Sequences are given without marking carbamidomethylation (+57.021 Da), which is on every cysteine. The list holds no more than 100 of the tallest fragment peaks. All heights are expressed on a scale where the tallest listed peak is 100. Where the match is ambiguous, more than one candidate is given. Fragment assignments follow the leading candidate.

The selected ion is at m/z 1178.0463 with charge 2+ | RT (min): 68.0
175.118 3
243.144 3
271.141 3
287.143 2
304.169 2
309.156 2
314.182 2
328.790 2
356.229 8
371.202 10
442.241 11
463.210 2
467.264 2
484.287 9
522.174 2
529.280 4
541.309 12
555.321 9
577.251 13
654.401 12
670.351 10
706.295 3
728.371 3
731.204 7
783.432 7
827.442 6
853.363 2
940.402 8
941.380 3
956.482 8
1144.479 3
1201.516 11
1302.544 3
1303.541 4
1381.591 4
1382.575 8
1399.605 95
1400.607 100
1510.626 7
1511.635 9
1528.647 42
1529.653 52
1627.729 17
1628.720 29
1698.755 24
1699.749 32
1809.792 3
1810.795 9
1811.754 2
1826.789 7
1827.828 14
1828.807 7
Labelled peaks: 175.118 y1, 287.143 b2, 356.229 internal-LK(+114.04), 371.202 internal-K(+114.04)Q, 442.241 internal-K(+114.04)QA, 463.210 y3, 484.287 internal-LK(+114.04)Q, 529.280 b3, 541.309 internal-K(+114.04)QAV, 555.321 internal-LK(+114.04)QA, 577.251 y4, 706.295 y5, 728.371 b5, 827.442 b6, 853.363 y6, 940.402 y7, 956.482 b7, 1144.479 y9, 1201.516 y10, 1302.544 y11, 1303.541 y11 isotope, 1381.591 y12-18, 1382.575 y12-17, 1399.605 y12, 1400.607 y12 isotope, 1510.626 y13-18, 1511.635 y13-17, 1528.647 y13, 1529.653 y13 isotope, 1627.729 y14, 1628.720 y14 isotope, 1698.755 y15, 1699.749 y15 isotope, 1809.792 y16-17, 1826.789 y16
Peptide: (+42.01)-MLK(+114.04)QAVEPTGGFSFENCQR
Confidence: high
PTMs: acetylation on the N-terminus and a diglycine remnant of ubiquitin on K3 | Intensity explained: 86% | Cleavages seen: 15 of 18 | Protein: Proteasome subunit beta type-10 (Psmb10, O35955) | Organism: Mus musculus

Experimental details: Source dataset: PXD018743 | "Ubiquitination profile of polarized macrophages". Taxonomy: Mus musculus. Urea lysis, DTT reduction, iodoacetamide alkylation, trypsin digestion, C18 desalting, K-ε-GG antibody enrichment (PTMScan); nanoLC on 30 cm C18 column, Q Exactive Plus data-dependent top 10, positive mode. Conditions of this sample: material: macrophages; treatment: vehicle (PBS); extract: K-ε-GG ubiquitin remnant peptide enrichment. Protein cleavage by trypsin. Frag. method: HCD.